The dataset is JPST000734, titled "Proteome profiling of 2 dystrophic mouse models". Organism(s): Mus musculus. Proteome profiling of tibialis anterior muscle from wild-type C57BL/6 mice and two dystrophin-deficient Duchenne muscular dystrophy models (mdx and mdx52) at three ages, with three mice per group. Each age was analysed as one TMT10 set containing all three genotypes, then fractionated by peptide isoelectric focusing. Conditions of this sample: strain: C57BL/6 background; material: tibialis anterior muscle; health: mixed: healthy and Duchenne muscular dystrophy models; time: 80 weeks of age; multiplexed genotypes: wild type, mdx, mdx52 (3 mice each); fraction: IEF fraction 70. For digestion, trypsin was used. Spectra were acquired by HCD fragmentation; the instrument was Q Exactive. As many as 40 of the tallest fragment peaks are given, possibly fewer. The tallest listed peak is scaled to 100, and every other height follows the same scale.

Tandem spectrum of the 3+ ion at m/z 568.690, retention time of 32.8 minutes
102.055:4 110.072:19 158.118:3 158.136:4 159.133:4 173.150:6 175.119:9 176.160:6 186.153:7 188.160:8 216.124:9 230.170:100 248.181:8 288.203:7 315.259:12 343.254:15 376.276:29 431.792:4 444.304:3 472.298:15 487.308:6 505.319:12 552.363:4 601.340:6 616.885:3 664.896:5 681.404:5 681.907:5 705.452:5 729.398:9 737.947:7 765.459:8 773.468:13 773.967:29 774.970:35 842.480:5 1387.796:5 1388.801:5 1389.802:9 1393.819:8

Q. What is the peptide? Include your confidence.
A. {"[TMT6plex]-LEEQLK[TMT6plex]EK[TMT6plex]": 0.99}

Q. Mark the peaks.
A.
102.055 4 imm E
110.072 19 none
158.118 3 none
158.136 4 none
159.133 4 none
173.150 6 none
175.119 9 none
176.160 6 none
186.153 7 none
188.160 8 none
216.124 9 none
230.170 100 tag ion
248.181 8 none
288.203 7 none
315.259 12 a1
343.254 15 b1
376.276 29 y1
431.792 4 y3^2
444.304 3 a2
472.298 15 b2
487.308 6 y2-H2O
505.319 12 y2
552.363 4 y5^2
601.340 6 b3
616.885 3 y6^2
664.896 5 b7^2
681.404 5 y7^2
681.907 5 y7^2 13C
705.452 5 none
729.398 9 b4
737.947 7 none
765.459 8 none
773.468 13 none
773.967 29 none
774.970 35 none
842.480 5 b5
1387.796 5 none
1388.801 5 none
1389.802 9 none
1393.819 8 none

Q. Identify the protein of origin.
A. Early endosome antigen 1 (Eea1, Q8BL66), residues 465 to 472.

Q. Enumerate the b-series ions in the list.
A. b1, b2, b3, b4, b5 and b7.

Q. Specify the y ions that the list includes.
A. y1, y2, y3, y5, y6 and y7.